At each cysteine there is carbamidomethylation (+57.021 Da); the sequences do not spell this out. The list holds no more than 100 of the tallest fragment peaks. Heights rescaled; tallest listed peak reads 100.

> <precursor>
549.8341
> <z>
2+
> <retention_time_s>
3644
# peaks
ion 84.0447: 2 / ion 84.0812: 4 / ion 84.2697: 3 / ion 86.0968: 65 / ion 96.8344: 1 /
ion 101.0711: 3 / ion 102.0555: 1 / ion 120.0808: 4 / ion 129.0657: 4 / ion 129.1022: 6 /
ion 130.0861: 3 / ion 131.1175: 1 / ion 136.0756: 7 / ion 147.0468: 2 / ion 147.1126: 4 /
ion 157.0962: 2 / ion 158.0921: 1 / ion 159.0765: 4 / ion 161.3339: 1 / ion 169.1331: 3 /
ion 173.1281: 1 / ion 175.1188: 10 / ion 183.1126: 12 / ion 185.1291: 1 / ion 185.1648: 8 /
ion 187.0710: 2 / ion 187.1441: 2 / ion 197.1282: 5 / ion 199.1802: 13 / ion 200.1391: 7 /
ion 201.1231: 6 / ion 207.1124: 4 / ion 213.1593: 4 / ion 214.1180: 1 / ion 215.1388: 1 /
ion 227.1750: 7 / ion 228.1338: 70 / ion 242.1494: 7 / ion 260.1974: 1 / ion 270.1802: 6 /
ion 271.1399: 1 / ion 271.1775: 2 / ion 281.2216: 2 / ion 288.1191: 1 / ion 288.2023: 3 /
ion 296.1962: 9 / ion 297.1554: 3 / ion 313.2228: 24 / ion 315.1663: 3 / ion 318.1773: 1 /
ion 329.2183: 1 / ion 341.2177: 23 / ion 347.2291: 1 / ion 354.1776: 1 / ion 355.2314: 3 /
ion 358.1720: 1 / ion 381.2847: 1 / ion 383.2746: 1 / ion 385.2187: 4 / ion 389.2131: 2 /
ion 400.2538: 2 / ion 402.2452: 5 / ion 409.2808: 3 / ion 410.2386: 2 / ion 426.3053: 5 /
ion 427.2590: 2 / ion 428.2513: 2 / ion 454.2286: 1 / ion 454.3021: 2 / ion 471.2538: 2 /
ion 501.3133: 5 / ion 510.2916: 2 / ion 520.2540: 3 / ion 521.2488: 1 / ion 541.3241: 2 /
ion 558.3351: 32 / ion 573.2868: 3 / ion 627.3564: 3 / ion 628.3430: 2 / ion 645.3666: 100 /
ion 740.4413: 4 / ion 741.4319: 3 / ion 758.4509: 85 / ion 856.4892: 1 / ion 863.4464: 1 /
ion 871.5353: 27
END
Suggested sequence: AGVILSGVNLR 0.99
Modifications: none
Formula: C48H87N15O14
Precursor error: -1.9 ppm
Intensity explained: 82%
Bonds covered: 9 of 10
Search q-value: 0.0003
Precursor neutral mass: 1097.654 Da
Annotation: 86.0968 [L/I immonium], 101.0711 [a_2], 129.0657 [b_2], 129.1022 [GV-CO internal], 157.0962 [GV internal], 158.0921 [y_1-NH3], 173.1281 [LS-CO internal], 175.1188 [y_1], 183.1126 [LS-H2O internal], 185.1648 [VI-CO internal], 199.1802 [IL-CO internal], 200.1391 [a_3], 201.1231 [LS internal], 213.1593 [VI internal], 214.1180 [VN internal], 227.1750 [IL internal], 228.1338 [b_3], 270.1802 [GVI internal], 271.1399 [GVN internal], 271.1775 [y_2-NH3], 288.2023 [y_2], 313.2228 [a_4], 341.2177 [b_4], 358.1720 [SGVN internal], 385.2187 [y_3-NH3], 402.2452 [y_3], 426.3053 [a_5], 454.3021 [b_5], 501.3133 [y_4], 558.3351 [y_5], 627.3564 [y_6-H2O], 628.3430 [y_6-NH3], 645.3666 [y_6], 740.4413 [y_7-H2O], 758.4509 [y_7], 871.5353 [y_8]
Probably mixed in: DATGEPVIGATIMANGK (3+), giving 147.1126 [y_1], 187.0710 [b_2], 288.1191 [b_3], 318.1773 [y_3], 389.2131 [y_4], 520.2540 [y_5]

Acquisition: Derived from Segatella baroniae B14. Conditions of this sample: strain: B14; material: cells; medium: M2-B. The enzyme used for digestion was trypsin. Acquisition details: instrument Q Exactive HF, fragmentation HCD.